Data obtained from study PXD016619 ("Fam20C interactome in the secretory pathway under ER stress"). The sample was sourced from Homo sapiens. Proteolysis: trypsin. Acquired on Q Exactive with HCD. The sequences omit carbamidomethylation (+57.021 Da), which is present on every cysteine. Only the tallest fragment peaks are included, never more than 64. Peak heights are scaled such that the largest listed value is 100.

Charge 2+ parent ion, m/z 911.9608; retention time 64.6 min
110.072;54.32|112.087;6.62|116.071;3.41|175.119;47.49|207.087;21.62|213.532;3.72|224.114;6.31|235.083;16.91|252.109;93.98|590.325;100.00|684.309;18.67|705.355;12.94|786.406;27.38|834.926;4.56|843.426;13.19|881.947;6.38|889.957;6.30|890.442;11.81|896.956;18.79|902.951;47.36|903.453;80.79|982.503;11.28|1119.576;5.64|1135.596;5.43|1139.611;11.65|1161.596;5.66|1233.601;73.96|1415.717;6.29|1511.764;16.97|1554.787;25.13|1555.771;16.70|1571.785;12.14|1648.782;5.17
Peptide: HNPAIEALLHDLSSQR with a sodium ion in place of a proton (+21.982 Da) (unlocalised)
Confidence in the match: 40%
Ion assignments: 175.119 = y1 | 590.325 = y5 | 705.355 = y6 | 1139.611 = y10 | 1571.785 = y14 | 786.406 = y14 2+ | 843.426 = y15 2+ | 252.109 = b2 | 684.309 = b6 | 1233.601 = b11 | 1648.782 = b15 | 1554.787 = y14-NH3 | 834.926 = y15-NH3 2+ | 235.083 = b2-NH3 | 1415.717 = b13-H2O | 224.114 = a2 | 902.951 = precursor-H2O 2+ | 903.453 = precursor-NH3 2+ | 110.072 = imm(H) | 112.087 = imm(R-NH3)